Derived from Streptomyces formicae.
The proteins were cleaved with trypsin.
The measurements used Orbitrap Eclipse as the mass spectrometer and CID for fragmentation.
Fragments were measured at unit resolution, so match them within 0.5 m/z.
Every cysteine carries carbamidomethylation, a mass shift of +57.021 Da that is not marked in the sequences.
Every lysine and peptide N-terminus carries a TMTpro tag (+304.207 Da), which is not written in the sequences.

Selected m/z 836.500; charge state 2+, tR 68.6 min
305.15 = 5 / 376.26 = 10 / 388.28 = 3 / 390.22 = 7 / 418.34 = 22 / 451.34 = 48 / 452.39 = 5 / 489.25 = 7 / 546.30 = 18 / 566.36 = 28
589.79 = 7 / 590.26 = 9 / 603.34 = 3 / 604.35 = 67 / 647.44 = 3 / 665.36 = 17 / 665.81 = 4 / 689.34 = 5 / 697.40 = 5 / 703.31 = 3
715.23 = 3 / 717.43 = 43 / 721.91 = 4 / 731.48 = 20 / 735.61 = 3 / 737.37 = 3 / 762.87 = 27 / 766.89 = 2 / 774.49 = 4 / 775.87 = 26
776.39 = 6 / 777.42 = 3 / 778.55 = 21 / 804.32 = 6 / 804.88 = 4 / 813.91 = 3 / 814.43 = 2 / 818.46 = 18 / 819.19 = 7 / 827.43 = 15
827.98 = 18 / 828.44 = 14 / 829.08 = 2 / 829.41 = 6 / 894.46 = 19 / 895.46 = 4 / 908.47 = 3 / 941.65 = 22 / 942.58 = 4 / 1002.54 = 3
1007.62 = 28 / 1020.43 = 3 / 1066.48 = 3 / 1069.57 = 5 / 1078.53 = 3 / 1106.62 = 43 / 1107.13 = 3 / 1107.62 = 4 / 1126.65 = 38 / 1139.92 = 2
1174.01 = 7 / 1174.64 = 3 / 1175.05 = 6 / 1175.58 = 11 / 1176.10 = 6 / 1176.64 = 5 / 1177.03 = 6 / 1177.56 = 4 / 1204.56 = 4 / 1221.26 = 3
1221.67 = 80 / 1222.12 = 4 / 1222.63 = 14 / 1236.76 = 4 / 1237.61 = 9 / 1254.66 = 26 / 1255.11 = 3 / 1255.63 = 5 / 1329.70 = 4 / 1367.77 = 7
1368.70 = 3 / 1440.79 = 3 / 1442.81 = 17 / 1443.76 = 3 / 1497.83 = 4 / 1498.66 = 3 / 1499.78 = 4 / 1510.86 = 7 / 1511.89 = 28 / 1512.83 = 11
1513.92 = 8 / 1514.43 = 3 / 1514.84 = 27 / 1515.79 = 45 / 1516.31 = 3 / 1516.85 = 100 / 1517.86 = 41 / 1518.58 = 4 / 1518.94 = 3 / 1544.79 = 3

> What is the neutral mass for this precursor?
(m/z − 1.00728) × 2 = 1670.985 Da.

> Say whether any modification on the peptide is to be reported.
Nope.

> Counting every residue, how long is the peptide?
9 residues long.

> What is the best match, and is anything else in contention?
LQGQYLVDK (0.99)

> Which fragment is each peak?
b8 = 1221.67, y1 = 451.34, b7 = 1106.62, y7 = 1126.65, y2 = 566.36, b6 = 1007.62, y8 = 1254.66, b1 = 418.34, y5 = 941.65, y4 = 778.55, b4 = 731.48, b5 = 894.46, b2 = 546.30, y3 = 665.36, p-18^2 = 827.43, y8-17 = 1237.61, y6 = 1069.57, y1 isotope = 452.39, y8-18 = 1236.76, b5 isotope = 895.46, y5 isotope = 942.58, b3 = 603.34, y3-18 = 647.44